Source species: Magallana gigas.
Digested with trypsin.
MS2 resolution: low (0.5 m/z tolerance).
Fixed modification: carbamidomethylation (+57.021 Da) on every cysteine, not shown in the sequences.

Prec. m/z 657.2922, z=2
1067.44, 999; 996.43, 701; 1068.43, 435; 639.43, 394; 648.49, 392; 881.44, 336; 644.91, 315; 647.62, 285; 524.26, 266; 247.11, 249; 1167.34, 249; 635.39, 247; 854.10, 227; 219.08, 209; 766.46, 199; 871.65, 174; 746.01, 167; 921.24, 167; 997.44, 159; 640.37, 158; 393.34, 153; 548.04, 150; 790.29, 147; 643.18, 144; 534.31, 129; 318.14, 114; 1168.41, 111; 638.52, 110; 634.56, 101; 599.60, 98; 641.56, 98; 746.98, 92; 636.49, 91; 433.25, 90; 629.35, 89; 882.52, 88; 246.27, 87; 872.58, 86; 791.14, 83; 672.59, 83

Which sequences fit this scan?
DMADDIEMFVK
ID confidence: firm, 99%

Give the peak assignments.
219.08 → a2
246.27 → y2
247.11 → b2
318.14 → b3
393.34 → y3
433.25 → b4
524.26 → y4
534.31 → y9 2+
548.04 → b5
635.39 → y5-H2O
636.49 → y5-H2O iso1
643.18 → b6-H2O
648.49 → precursor-H2O 2+
766.46 → y6
790.29 → b7
791.14 → b7 iso1
881.44 → y7
882.52 → y7 iso1
921.24 → b8
996.43 → y8
997.44 → y8 iso1
1067.44 → y9
1167.34 → b10
1168.41 → b10 iso1

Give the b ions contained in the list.
b2, b3, b4, b5, b7, b8 and b10.

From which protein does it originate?
Dedicator of cytokinesis protein 4 (CGI_10012864, K1Q5Z2), residues 795 to 805.